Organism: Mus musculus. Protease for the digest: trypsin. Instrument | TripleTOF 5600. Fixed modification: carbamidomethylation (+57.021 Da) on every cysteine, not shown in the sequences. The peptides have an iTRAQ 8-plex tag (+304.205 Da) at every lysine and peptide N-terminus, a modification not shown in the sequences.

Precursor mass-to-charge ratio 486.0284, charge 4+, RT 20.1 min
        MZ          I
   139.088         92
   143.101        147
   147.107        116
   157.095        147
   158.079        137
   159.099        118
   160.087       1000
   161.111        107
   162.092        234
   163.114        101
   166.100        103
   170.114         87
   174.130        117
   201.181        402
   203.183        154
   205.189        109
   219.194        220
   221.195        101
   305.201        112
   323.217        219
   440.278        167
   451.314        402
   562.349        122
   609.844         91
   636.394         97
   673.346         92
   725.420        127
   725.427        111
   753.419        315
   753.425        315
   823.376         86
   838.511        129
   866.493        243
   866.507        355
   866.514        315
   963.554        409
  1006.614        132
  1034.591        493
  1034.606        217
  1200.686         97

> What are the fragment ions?
| m/z | ion |
|---|---|
| 451.31 | y1 |
| 562.35 | y2-NH3 |
| 609.84 | b8^2 |
| 636.39 | y3 |
| 673.35 | b10-NH3^2 |
| 725.43 | a3 |
| 753.42 | b3 |
| 838.51 | a4 |
| 866.51 | b4 |
| 963.55 | b5 |
| 1034.59 | b6 |
| 1200.69 | b8-H2O |

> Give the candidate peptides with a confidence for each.
RYELPAPSSGQK
Estimated confidence: confident, 99%
Other contenders: none found

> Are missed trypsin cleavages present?
Missed after R1; count 1.

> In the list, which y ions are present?
y1 and y3.